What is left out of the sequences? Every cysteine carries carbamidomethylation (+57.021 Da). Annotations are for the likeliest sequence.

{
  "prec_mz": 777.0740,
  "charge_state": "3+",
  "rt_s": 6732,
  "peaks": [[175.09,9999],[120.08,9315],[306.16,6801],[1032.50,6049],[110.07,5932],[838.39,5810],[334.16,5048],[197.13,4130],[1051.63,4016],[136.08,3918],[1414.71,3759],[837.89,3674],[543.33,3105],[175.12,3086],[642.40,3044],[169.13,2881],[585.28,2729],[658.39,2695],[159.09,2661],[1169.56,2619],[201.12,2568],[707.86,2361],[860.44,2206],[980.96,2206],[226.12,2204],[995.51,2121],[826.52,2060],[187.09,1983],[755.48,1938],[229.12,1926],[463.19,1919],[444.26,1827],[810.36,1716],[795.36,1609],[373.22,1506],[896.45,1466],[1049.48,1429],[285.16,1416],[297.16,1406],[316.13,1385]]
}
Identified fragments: 120.08 = immonium F, 1051.63 = y10, 543.33 = y5, 175.12 = y1, 642.40 = y6, 826.52 = y8, 755.48 = y7, 444.26 = y4, 373.22 = y3, 285.16 = b3, 297.16 = PQA internal
Peptide call: NGLTGSSFSAVQEPQALVVAPTR, fairly high
PTMs: none
Molecular formula: C101H165N29O34
Calculated monoisotopic mass: 2328.2074 Da
Explained intensity: 25%
Cleavages seen: 9 of 22
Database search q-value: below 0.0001
Measured neutral mass: 2328.200 Da
Order taken from the database: N1-L3, T4-E13, P14-Q15, P21-T22

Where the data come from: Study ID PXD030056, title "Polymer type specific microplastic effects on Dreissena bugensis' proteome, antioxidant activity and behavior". This one is from Dreissena rostriformis bugensis. Digestion protease: trypsin. MS/MS acquired on Q Exactive HF-X.